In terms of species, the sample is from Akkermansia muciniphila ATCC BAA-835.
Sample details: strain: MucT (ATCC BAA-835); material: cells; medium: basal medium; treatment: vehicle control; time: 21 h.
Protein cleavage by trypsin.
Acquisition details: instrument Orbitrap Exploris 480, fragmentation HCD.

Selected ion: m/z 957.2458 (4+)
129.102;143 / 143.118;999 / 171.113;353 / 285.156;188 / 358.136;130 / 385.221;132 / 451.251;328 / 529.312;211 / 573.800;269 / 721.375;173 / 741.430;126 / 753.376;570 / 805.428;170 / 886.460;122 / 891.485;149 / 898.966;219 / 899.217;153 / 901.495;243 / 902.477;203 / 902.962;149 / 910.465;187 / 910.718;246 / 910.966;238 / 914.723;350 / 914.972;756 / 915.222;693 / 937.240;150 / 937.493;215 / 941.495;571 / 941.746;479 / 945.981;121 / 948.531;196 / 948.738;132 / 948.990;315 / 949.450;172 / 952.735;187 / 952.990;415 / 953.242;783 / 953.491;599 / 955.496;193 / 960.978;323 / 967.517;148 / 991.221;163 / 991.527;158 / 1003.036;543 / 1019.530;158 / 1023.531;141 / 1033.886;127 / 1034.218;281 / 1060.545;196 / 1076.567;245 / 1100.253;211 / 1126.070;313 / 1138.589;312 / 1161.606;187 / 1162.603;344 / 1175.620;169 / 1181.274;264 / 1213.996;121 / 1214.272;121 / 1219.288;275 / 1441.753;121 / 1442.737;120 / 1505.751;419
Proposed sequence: GINGADAQEALDRVGITVNKNAIPFDTGSPM[Oxidation]KPSGIR (90%)
Modified residues: oxidation on M31
Bond coverage: 11 of 36
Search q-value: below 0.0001
From protein: Serine hydroxymethyltransferase (glyA, B2UM06)
Location: 470-506
Neutral mass: 3824.954 Da
Order not fixed by the main ion series: G1-I2, G4-A5, E9-V18, N19-I23, P24-D26, T27-S29, P30-K32, P33-R37
Labelled peaks: y5 = 529.312; y8 = 901.495; y8(2+) = 451.251; y11(2+) = 573.800; y14 = 1505.751; y14(2+) = 753.376; y19(2+) = 1023.531; y29(3+) = 1033.886; y30(3+) = 1076.567; y31(3+) = 1100.253; y32(3+) = 1138.589; y34(3+) = 1181.274; y35(3+) = 1219.288; y35(4+) = 914.723; b2 = 171.113; b3 = 285.156; y14-CH4SO(2+) = 721.375; y19-CH4SO(2+) = 991.527; y27-NH3(2+) = 1441.753; b20-H2O(2+) = 1003.036; b21-NH3(2+) = 1060.545; a2 = 143.118; p-H2O(4+) = 952.735; p-NH3(4+) = 952.990; internal NGAD = 358.136; internal LDR = 385.221; y35(4+) 13C = 914.972; y35(4+) 13C2 = 915.222; p-NH3(4+) 13C = 953.242; p-NH3(4+) 13C2 = 953.491; y29(3+) 13C = 1034.218